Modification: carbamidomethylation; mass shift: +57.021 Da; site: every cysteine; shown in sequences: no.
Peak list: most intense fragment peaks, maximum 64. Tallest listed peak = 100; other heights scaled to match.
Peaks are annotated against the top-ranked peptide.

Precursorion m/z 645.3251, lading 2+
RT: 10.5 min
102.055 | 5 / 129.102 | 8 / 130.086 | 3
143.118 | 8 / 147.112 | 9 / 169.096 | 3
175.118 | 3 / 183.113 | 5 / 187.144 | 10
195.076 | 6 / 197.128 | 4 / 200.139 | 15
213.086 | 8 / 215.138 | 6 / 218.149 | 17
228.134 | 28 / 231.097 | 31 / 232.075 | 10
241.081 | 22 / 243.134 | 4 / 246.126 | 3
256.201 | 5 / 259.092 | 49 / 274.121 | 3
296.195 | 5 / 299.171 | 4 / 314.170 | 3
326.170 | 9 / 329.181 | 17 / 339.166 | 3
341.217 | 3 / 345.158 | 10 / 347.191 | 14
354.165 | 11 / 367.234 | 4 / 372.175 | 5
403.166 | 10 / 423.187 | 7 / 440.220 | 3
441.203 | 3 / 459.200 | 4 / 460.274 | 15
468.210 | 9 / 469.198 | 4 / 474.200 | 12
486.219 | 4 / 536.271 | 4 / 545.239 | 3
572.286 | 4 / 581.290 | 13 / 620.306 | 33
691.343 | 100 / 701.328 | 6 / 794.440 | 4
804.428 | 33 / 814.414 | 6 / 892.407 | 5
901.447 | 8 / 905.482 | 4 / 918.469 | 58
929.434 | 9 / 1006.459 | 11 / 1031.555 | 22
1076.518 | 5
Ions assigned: 147.11 = y(1), 218.15 = y(2), 347.19 = y(3), 460.27 = y(4), 620.31 = y(5), 691.34 = y(6), 804.43 = y(7), 918.47 = y(8), 1031.56 = y(9), 259.09 = b(2), 372.18 = b(3), 486.22 = b(4), 129.10 = y(1)-H2O, 130.09 = y(1)-NH3, 200.14 = y(2)-H2O, 329.18 = y(3)-H2O, 901.45 = y(8)-NH3, 572.29 = y(10)-NH3++, 241.08 = b(2)-H2O, 354.17 = b(3)-H2O, 468.21 = b(4)-H2O, 581.29 = b(5)-H2O, 102.06 = a(1), 231.10 = a(2), 215.14 = EI-CO internal, 228.13 = IN internal, 232.08 = AC internal, 243.13 = EI internal, 246.13 = CI-CO internal, 274.12 = CI internal, 299.17 = NIA internal, 314.17 = IEA internal, 341.22 = INI internal, 345.16 = IAC internal, 403.17 = CIE internal, 459.20 = NIAC internal, 474.20 = ACIE internal
Top candidate: EEINIACIEAK - 0.99
Mods: only the fixed ones | Calculated mass: 1288.6333 Da | Precursor error: +1.8 ppm | Bonds covered: 9 of 10 | Residues whose order the peaks leave open: none

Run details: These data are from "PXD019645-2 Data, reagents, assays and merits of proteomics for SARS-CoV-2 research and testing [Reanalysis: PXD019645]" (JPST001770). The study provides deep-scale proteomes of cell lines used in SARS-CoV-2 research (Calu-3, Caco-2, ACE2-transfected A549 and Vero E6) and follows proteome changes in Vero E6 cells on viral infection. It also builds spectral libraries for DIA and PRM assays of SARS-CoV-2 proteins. Proteolytic enzyme: trypsin. For these measurements the instrument was Orbitrap Fusion Lumos.